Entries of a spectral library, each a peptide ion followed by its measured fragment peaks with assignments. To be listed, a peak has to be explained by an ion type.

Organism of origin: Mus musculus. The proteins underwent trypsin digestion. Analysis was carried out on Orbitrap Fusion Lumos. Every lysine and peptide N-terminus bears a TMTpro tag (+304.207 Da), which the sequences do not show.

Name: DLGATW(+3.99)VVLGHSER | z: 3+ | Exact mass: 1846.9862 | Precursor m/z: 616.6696
#,m/z,intensité %,attribution
1,1086.57,10,y9
2,1051.57,7,b7
3,952.51,34,b6
4,934.50,22,b6-H2O
5,896.49,38,y8
6,797.43,81,y7
7,762.43,27,b5
8,744.42,22,b5-H2O
9,698.36,69,y6
10,661.39,100,b4
11,633.39,14,a4
12,590.35,51,b3
13,585.28,63,y5
14,533.33,12,b2
15,528.25,13,y4
16,420.24,18,b1
17,391.20,15,y3
18,349.68,7,y6++
19,305.21,17,whole tag
20,292.13,21,internal TW(+3.99)
21,195.09,7,internal GH
22,175.12,30,y1
23,110.07,22,imm. H
How sure: 90%

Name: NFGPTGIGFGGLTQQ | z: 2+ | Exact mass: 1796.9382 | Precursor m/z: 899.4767
#,m/z,intensité %,attribution
1,1422.77,15,b12
2,1394.77,12,a12
3,1309.68,36,b11
4,1252.66,17,b10
5,1195.64,21,b9
6,1167.65,22,a9
7,1048.57,50,b8
8,991.55,76,b7
9,963.55,32,a7
10,878.47,100,b6
11,860.45,37,b6-H2O
12,821.45,40,b5
13,803.44,9,b5-H2O
14,793.45,13,a5
15,623.35,60,b3
16,566.32,30,b2
17,538.33,16,a2
18,419.26,52,b1
19,376.18,19,y3
20,359.15,12,y3-NH3
21,329.18,10,internal TGIG
22,305.21,10,whole tag
23,275.13,11,y2
24,262.12,9,internal GFG
25,257.12,49,y2-H2O
26,230.11,53,internal TQ
27,147.08,21,y1
28,120.08,16,imm. F
How sure: 99%